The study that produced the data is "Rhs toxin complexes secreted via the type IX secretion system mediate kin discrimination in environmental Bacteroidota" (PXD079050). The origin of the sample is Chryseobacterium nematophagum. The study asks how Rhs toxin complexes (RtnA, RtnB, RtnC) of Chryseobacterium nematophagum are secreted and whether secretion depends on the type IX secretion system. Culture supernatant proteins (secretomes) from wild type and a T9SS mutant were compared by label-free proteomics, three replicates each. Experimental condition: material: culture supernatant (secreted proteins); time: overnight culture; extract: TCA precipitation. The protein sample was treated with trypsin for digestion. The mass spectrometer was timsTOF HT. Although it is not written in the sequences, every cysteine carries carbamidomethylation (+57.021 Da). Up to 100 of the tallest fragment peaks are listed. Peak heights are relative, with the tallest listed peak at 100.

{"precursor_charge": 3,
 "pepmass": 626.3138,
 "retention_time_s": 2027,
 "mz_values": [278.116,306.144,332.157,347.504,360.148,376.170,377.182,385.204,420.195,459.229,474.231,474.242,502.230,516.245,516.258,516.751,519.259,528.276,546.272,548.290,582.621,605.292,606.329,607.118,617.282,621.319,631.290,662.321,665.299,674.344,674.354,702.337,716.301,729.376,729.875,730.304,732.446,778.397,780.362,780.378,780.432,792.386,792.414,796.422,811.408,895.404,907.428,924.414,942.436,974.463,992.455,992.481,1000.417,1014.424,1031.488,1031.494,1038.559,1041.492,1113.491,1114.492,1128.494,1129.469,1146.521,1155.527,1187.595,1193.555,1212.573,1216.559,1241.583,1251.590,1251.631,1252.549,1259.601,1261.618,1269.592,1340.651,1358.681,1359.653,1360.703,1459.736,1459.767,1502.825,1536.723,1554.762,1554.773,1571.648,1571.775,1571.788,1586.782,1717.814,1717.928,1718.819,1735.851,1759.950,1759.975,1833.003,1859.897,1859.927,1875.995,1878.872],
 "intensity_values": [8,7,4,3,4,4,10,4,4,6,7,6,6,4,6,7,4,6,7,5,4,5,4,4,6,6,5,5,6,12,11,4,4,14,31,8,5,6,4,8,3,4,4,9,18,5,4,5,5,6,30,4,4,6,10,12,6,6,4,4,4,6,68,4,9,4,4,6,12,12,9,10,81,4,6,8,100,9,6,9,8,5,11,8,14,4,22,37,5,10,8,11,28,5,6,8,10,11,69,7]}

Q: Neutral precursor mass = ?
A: Using (m/z − 1.00728) × 3, the mass is 1875.920 Da.

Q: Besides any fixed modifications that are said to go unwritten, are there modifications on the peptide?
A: Negative.

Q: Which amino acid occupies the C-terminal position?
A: K = lysine.

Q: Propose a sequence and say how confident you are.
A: AAYNVVLDGYHEQNGVK (near certain)

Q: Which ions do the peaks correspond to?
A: 1358.681 [y(12)]; 1259.601 [y(11)]; 1146.521 [y(10)]; 1571.775 [y(14)]; 811.408 [y(7)]; 729.376 [y(13)^2+]; 674.344 [y(6)]; 1241.583 [y(11)-18]; 1718.819 [y(15)-17 isotope]; 1031.488 [y(9)]; 1717.814 [y(15)-17]; 377.182 [int YNV]; 1554.762 [y(14)-17]; 1340.651 [y(12)-18]; 306.144 [b(3)]; 974.463 [y(8)]; 502.230 [b(5)-17]; 1129.469 [y(10)-17]; 528.276 [y(5)-17]; 1128.494 [y(10)-18]; 516.245 [y(9)^2+]; 519.259 [b(5)]; 420.195 [b(4)]

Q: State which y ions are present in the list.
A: y6, y7, y8, y9, y10, y11, y12, y13 and y14.

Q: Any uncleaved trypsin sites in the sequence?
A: No missed cleavages.

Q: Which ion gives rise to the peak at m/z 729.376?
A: mz=729.376; ion=y(13)^2+; description=the last 13 residues (VVLDGYHEQNGVK), charge 2+